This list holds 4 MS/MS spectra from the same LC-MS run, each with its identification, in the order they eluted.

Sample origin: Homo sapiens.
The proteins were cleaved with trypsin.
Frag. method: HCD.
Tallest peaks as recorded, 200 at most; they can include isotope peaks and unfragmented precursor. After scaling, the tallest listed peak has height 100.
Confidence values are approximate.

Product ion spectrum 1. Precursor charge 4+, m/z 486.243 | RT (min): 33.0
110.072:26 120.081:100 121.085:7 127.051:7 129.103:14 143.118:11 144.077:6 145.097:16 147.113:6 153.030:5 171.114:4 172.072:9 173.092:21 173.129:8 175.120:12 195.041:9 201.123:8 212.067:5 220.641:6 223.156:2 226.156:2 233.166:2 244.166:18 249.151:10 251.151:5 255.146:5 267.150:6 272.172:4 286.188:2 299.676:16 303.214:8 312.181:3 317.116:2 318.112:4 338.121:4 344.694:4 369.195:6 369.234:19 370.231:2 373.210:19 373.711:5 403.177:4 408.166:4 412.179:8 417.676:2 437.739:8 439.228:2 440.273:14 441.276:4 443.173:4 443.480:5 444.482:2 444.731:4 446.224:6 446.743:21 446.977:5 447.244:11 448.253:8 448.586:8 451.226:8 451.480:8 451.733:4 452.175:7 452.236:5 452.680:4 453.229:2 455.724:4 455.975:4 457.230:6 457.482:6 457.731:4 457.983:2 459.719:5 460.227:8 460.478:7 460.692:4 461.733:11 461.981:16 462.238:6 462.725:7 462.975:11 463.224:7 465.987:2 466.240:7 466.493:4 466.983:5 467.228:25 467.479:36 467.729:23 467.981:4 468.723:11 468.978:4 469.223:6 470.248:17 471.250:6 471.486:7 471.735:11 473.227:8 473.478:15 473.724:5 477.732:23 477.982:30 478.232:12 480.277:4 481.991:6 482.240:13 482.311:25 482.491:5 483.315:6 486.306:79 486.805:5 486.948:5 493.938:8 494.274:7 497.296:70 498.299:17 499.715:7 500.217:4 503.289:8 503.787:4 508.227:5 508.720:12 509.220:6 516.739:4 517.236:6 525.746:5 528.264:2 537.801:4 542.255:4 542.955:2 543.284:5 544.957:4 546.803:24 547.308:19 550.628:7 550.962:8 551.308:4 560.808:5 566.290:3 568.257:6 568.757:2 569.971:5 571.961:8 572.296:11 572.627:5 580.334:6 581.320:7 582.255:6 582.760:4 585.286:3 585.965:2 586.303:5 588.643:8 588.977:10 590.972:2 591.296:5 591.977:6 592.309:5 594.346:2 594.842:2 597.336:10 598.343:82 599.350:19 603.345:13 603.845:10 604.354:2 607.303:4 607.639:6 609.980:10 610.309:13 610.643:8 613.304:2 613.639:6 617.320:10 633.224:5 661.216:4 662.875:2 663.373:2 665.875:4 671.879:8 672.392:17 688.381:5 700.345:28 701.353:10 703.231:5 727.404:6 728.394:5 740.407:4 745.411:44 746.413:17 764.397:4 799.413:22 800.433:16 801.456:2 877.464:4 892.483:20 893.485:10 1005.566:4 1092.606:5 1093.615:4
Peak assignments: y1 +K at 147.113, y2 +R at 303.214, y3 +H at 440.273, y3++ at 220.641, y4 +G at 497.296, y4++ at 249.151, y5 +T at 598.343, y5++ at 299.676, y6 +F at 745.411, y6++ at 373.210, y7 +F at 892.483, y7++ at 446.743, y8 +L at 1005.566, y8++ at 503.289, y9 +S at 1092.606, y9++ at 546.803, y10++ +L at 603.345, y11++ +H at 671.879, y11+++ at 448.253, y12++ +H at 740.407, y12+++ at 493.938, y13+++ +M[Oxidation] at 542.955, y14+++ +S at 571.961, y15+++ +G at 590.972, y15++++ at 443.480, y16+++ +G at 609.980, y16++++ at 457.731, b2 +NG at 172.072, b10++ at 525.746, y1-H2O at 129.103, y2-NH3 at 286.188, y5-H2O at 580.334, y5-NH3 at 581.320, y6-H2O at 727.404, y7-H2O++ at 437.739, y9-H2O++ at 537.801, y10-H2O++ at 594.346, y11-H2O++ at 662.875, b3-NH3 at 212.067, b9-NH3++ at 460.692, b10-H2O++ at 516.739, b10-NH3++ at 517.236, a2 at 144.077, precursor-CH4SO++++ at 470.248, precursor-NH3++++ at 481.991, int(LS-CO) at 173.129, int(LS) at 201.123, int(HL-CO) at 223.156, int(HL) at 251.151, int(TGHR) at 452.236, imm(H) at 110.072, imm(F) at 120.081, imm(F) iso1 at 121.085, y6++ iso1 at 373.711, y3 iso1 at 441.276, y7++ iso1 at 447.244, y11+++ iso1 at 448.586, y16++++ iso1 at 457.983, precursor-NH3++++ iso1 at 482.240, precursor-NH3++++ iso2 at 482.491, y12+++ iso1 at 494.274, y4 iso1 at 498.299, y8++ iso1 at 503.787, y9++ iso1 at 547.308, y14+++ iso1 at 572.296, y14+++ iso2 at 572.627, y10-H2O++ iso1 at 594.842, y5 iso1 at 599.350, y10++ iso1 at 603.845, y16+++ iso1 at 610.309, y16+++ iso2 at 610.643, y11-H2O++ iso1 at 663.373, y6 iso1 at 746.413, y7 iso1 at 893.485, y9 iso1 at 1093.615
Proposed sequence: NGGSM[Oxidation]HHLSLFFTGHRK
Confidence in the match: 0.99
Not ruled out: n/a
Elemental formula: C85H128N28O23S; Calculated mass: 1940.9428 Da; Residues the ladder does not order: none

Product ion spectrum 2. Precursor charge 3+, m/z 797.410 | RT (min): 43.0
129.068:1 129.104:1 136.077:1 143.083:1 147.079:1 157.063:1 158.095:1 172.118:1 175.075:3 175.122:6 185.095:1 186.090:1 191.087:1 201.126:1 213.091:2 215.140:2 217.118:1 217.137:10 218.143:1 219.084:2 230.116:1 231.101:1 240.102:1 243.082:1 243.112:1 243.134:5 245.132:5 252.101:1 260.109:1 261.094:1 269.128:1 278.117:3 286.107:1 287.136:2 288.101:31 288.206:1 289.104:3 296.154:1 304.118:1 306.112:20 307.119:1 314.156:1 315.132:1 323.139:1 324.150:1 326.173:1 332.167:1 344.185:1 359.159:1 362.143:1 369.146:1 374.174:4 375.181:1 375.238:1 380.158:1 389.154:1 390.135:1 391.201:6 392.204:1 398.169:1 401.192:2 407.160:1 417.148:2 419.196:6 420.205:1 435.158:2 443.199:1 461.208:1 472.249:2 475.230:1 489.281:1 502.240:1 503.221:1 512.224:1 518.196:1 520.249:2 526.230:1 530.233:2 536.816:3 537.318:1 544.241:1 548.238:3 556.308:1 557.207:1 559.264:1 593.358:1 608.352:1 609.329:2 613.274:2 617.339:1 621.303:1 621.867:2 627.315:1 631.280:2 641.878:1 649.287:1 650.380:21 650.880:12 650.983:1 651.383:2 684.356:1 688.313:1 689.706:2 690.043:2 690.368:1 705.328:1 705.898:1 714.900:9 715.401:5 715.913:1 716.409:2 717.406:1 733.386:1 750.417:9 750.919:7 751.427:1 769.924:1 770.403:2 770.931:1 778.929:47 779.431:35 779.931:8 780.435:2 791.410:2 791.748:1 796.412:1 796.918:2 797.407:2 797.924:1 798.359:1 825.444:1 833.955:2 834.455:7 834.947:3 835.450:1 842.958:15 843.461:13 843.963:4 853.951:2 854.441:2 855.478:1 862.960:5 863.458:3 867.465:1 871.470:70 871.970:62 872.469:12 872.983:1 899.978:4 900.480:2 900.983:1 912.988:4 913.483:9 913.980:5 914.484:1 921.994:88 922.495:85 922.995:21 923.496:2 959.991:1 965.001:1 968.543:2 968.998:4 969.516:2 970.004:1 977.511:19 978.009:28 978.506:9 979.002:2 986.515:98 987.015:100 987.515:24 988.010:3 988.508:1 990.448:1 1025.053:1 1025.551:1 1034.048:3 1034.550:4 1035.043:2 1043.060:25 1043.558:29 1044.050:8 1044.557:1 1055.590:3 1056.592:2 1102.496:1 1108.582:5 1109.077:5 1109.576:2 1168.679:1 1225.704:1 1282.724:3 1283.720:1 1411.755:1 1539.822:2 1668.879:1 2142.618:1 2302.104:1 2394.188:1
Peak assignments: y1 +R at 175.122, y2 +L at 288.206, y3 +S at 375.238, y4 +N at 489.281, y5 +Q at 617.339, y9++ at 536.816, y10++ +L at 593.358, y11++ +G at 621.867, y12++ +G at 650.380, y13++ +E at 714.900, y14++ +A at 750.417, y15++ +G at 778.929, y16++ +Q at 842.958, y17++ +G at 871.470, y18++ +T at 921.994, y19++ +E at 986.515, y20++ +I at 1043.060, y21++ +M at 1108.582, b2 +SS at 175.075, b3 +M at 306.112, b4 +I at 419.196, b5 +E at 548.238, b6 +T at 649.287, y1-NH3 at 158.095, y4-NH3 at 472.249, y7-NH3 at 855.478, y9-NH3 at 1055.590, y10-NH3 at 1168.679, y11-NH3 at 1225.704, y12-NH3 at 1282.724, y13-NH3 at 1411.755, y13-H2O++ at 705.898, y15-NH3 at 1539.822, y15-H2O++ at 769.924, y16-H2O++ at 833.955, y16-NH3++ at 834.455, y17-NH3++ at 862.960, y18-H2O++ at 912.988, y18-NH3++ at 913.483, y19-H2O++ at 977.511, y19-NH3++ at 978.009, y20-H2O++ at 1034.048, y20-NH3++ at 1034.550, b2-H2O at 157.063, b3-H2O at 288.101, b5-H2O at 530.233, b6-H2O at 631.280, a2 at 147.079, a3 at 278.117, a4 at 391.201, precursor-H2O+++ at 791.410, precursor+++ at 797.407, int(LS) at 201.126, int(IE-CO) at 215.140, int(MI-CO) at 217.137, int(IE) at 243.134, int(MI) at 245.132, int(TGQ) at 287.136, int(SMI-H2O) at 314.156, int(GAEG) at 315.132, int(SMI) at 332.167, int(MIE) at 374.174, int(SMIE) at 461.208, int(MI-CO) iso1 at 218.143, b3-H2O iso1 at 289.104, b3 iso1 at 307.119, int(MIE) iso1 at 375.181, a4 iso1 at 392.204, y9++ iso1 at 537.318, y12++ iso1 at 650.880, y12++ iso2 at 651.383, y13++ iso1 at 715.401, y14++ iso1 at 750.919, y15++ iso1 at 779.431, y15++ iso2 at 779.931, y15++ iso3 at 780.435, precursor-H2O+++ iso1 at 791.748, y16++ iso1 at 843.461, y16++ iso2 at 843.963, y17-NH3++ iso1 at 863.458, y17++ iso1 at 871.970, y17++ iso2 at 872.469, y18-NH3++ iso1 at 913.980, y18-NH3++ iso2 at 914.484, y18++ iso1 at 922.495, y18++ iso2 at 922.995, y18++ iso3 at 923.496, y19-NH3++ iso1 at 978.506, y19-NH3++ iso2 at 979.002, y19++ iso1 at 987.015, y19++ iso2 at 987.515, y19++ iso3 at 988.010, y20-NH3++ iso1 at 1035.043, y20++ iso1 at 1043.558, y9-NH3 iso1 at 1056.592, y21++ iso1 at 1109.077, y21++ iso2 at 1109.576, y12-NH3 iso1 at 1283.720
Proposed sequence: SSMIETGQGAEGGLSLRVQNSLR
Confidence in the match: 0.99
Not ruled out: n/a
Elemental formula: C97H168N32O36S; Calculated mass: 2389.2020 Da; Residues the ladder does not order: S15-V18

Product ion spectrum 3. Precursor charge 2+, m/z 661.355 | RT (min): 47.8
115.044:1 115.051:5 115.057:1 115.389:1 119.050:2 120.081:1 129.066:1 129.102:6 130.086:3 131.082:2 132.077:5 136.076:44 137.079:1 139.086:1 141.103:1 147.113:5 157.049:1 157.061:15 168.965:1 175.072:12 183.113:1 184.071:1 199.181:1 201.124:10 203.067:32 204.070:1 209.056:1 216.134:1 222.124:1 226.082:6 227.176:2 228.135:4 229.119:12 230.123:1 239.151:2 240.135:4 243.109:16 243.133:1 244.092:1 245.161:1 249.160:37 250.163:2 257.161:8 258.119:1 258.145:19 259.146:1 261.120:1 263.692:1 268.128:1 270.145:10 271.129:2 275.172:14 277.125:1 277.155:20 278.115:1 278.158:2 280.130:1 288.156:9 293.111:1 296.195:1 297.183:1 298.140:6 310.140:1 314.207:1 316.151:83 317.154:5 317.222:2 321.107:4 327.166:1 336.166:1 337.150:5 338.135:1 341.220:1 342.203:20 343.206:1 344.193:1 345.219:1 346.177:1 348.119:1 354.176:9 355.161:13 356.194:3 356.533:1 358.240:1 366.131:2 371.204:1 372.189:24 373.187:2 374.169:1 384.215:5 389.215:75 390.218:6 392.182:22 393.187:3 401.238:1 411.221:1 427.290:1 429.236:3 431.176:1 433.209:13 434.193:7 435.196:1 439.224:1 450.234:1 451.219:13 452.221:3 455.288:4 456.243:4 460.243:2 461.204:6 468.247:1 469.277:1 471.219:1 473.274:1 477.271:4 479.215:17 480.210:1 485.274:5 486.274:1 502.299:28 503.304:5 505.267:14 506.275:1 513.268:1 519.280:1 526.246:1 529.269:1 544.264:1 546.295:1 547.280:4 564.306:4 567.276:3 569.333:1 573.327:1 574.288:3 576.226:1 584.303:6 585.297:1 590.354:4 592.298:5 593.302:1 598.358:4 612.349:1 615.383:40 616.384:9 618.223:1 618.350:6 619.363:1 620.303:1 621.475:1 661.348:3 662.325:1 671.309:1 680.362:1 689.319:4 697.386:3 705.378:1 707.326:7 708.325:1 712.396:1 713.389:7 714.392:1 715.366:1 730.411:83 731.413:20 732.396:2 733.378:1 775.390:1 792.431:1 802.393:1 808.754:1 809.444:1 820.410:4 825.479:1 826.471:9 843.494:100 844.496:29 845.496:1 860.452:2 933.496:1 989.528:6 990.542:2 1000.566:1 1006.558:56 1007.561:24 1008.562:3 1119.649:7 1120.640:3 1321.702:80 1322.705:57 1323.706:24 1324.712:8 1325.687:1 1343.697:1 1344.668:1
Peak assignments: y1 +K at 147.113, y2 +Q at 275.172, y3 +N at 389.215, y4 +I at 502.299, y5 +L at 615.383, y6 +D at 730.411, y7 +L at 843.494, y8 +Y at 1006.558, y9 +L at 1119.649, b2 +SD at 203.067, b3 +L at 316.151, b4 +Y at 479.215, b5 +L at 592.298, b6 +D at 707.326, b7 +L at 820.410, b8 +I at 933.496, y1-H2O at 129.102, y1-NH3 at 130.086, y2-H2O at 257.161, y2-NH3 at 258.145, y3-H2O at 371.204, y3-NH3 at 372.189, y4-NH3 at 485.274, y5-NH3 at 598.358, y6-H2O at 712.396, y6-NH3 at 713.389, y7-H2O at 825.479, y7-NH3 at 826.471, y8-NH3 at 989.528, b3-H2O at 298.140, b4-H2O at 461.204, b5-H2O at 574.288, b6-H2O at 689.319, b7-H2O at 802.393, a2 at 175.072, a3 at 288.156, a4 at 451.219, a5 at 564.306, precursor at 1321.702, int(LI-CO) at 199.181, int(DL-CO) at 201.124, int(LI) at 227.176, int(IN) at 228.135, int(DL) at 229.119, int(NQ) at 243.109, int(LY-CO) at 249.160, int(LY) at 277.155, int(LIN) at 341.220, int(LDL) at 342.203, int(INQ) at 356.194, int(DLY) at 392.182, int(LDLI) at 455.288, int(DLIN) at 456.243, int(LINQ) at 469.277, int(DLYL) at 505.267, imm(Y) at 136.076, imm(Y) iso1 at 137.079, b2 iso1 at 204.070, int(DL) iso1 at 230.123, int(LY-CO) iso1 at 250.163, y2-NH3 iso1 at 259.146, int(LY) iso1 at 278.158, b3 iso1 at 317.154, int(LDL) iso1 at 343.206, y3 iso1 at 390.218, int(DLY) iso1 at 393.187, a4 iso1 at 452.221, y4-NH3 iso1 at 486.274, y4 iso1 at 503.304, int(DLYL) iso1 at 506.275, b5 iso1 at 593.302, y5 iso1 at 616.384, b6 iso1 at 708.325, y6-NH3 iso1 at 714.392, y6 iso1 at 731.413, y7 iso1 at 844.496, y7 iso2 at 845.496, y8 iso1 at 1007.561, y8 iso2 at 1008.562, precursor iso1 at 1322.705, precursor iso2 at 1323.706, precursor iso3 at 1324.712
Proposed sequence: SDLYLDLINQK
Confidence in the match: 0.99
Not ruled out: n/a
Elemental formula: C59H96N14O20; Calculated mass: 1320.6925 Da; Residues the ladder does not order: S1-D2

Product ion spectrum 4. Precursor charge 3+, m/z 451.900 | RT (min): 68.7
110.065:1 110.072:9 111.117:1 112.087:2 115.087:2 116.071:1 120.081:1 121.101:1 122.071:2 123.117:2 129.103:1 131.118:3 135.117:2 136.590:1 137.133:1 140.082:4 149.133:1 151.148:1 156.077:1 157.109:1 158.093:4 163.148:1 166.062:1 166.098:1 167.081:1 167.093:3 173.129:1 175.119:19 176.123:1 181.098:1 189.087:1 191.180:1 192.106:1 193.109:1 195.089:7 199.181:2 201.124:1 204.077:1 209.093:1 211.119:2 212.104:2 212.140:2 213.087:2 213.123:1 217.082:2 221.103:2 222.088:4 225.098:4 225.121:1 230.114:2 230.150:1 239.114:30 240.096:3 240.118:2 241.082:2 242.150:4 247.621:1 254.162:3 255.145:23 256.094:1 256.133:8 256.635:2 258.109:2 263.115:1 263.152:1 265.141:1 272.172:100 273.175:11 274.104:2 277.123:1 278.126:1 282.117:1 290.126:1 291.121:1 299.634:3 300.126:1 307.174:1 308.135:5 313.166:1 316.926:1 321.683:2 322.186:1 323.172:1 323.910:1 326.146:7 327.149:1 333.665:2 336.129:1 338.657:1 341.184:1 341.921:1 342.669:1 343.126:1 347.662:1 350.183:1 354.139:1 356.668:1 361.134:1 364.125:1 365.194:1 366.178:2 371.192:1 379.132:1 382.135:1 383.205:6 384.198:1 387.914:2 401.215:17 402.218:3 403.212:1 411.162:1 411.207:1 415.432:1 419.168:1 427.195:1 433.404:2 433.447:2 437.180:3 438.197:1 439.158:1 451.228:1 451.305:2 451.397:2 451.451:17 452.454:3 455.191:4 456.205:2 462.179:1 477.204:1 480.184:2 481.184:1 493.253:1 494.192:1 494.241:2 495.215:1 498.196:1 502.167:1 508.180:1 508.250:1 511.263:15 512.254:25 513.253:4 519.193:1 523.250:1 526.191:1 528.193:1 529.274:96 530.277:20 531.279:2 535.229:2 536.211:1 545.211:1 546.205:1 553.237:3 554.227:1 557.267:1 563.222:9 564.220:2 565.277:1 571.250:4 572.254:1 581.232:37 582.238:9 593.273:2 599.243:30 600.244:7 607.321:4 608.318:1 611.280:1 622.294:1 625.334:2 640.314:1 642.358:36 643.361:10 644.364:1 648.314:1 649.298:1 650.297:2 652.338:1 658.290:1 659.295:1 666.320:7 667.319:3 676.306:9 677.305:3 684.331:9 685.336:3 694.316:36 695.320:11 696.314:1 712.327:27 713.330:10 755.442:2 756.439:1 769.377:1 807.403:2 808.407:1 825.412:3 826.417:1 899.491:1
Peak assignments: y1 +R at 175.119, y2 +P at 272.172, y2++ at 136.590, y3 +E at 401.215, y4 +Q at 529.274, y4++ at 265.141, y5 +L at 642.358, y5++ at 321.683, y6 +L at 755.442, y8 +GS at 899.491, b2 +TH at 239.114, b3 +S at 326.146, b4 +E at 455.191, b6 +GS at 599.243, b6++ at 300.126, b7 +L at 712.327, b7++ at 356.668, b8 +L at 825.412, y1-H2O at 157.109, y1-NH3 at 158.093, y2-H2O at 254.162, y2-NH3 at 255.145, y3-H2O at 383.205, y3-H2O++ at 192.106, y4-H2O at 511.263, y4-H2O++ at 256.133, y5-NH3 at 625.334, y5-NH3++ at 313.166, b2-H2O at 221.103, b3-H2O at 308.135, b4-H2O at 437.180, b6-H2O at 581.232, b6-H2O++ at 291.121, b7-H2O at 694.316, b7-H2O++ at 347.662, b8-H2O at 807.403, a2 at 211.119, a4 at 427.195, a6 at 571.250, a7 at 684.331, int(SL-CO) at 173.129, int(SE-CO) at 189.087, int(SL) at 201.124, int(SE) at 217.082, int(HS) at 225.098, int(QE-CO) at 230.114, int(QE-H2O) at 240.096, int(LQ) at 242.150, int(SEG-H2O) at 256.094, int(QE) at 258.109, int(SEG) at 274.104, int(HSE-H2O) at 336.129, int(HSE) at 354.139, int(SEGS) at 361.134, int(LQE) at 371.192, int(HSEG) at 411.162, imm(H) at 110.072, imm(R-NH3) at 112.087, y1 iso1 at 176.123, b2 iso1 at 240.118, y4-H2O++ iso1 at 256.635, y2 iso1 at 273.175, y5++ iso1 at 322.186, b3 iso1 at 327.149, y3 iso1 at 402.218, y4 iso1 at 530.277, y4 iso2 at 531.279, a6 iso1 at 572.254, b6-H2O iso1 at 582.238, b6 iso1 at 600.244, y5 iso1 at 643.361, y5 iso2 at 644.364, a7 iso1 at 685.336, b7-H2O iso1 at 695.320, b7 iso1 at 713.330, y6 iso1 at 756.439, b8-H2O iso1 at 808.407, b8 iso1 at 826.417
Proposed sequence: THSEGSLLQEPR
Confidence in the match: 0.99
Not ruled out: n/a
Elemental formula: C56H92N18O21; Calculated mass: 1352.6684 Da; Residues the ladder does not order: T1-H2, G5-S6